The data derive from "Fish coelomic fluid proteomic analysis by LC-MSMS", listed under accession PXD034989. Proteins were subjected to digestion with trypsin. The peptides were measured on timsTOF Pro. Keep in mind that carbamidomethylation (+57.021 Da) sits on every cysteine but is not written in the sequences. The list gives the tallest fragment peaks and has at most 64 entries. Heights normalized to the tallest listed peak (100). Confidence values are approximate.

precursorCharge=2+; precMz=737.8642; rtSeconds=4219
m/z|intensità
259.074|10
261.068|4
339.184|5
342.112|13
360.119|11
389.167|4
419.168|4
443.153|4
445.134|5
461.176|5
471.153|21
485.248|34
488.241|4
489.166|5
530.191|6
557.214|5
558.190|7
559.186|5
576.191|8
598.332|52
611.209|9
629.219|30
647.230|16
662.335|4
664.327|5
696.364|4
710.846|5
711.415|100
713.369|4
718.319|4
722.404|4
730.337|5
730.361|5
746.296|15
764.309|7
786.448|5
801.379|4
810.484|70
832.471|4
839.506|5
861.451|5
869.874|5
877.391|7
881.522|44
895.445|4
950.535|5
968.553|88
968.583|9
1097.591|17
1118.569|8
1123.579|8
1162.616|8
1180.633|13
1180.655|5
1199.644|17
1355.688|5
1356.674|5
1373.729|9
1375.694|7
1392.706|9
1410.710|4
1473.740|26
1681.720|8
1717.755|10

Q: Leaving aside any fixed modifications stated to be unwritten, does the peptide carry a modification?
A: Affirmative: oxidation on M2.

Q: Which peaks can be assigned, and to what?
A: y3 +FYR 485.248 | y4 +L 598.332 | y5 +L 711.415 | y6 +V 810.484 | y7 +A 881.522 | y8 +S 968.553 | y9 +E 1097.591 | b7 764.309 | b8 +L 877.391 | y8-H2O 950.535 | y10-H2O 1180.633 | b2-H2O 259.074 | b3-H2O 360.119 | b4-H2O 489.166 | b5-H2O 576.191 | b6-H2O 647.230 | b7-H2O 746.296 | int(TESA) 389.167

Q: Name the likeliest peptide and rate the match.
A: EM[+15.9949]TESAVLLFYR
Estimated probability: 99%
Runners-up: none

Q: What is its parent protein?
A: Intelectin 1 (LOC116040417, A0A8C9ZZQ2, Sander lucioperca), residues 345 to 356.

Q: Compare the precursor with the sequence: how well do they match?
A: That is an error of -2.4 ppm, since the calculated m/z is 737.8660.

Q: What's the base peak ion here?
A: The signal at m/z 711.415 corresponds to y5, namely the last 5 residues (LLFYR), charge 1+.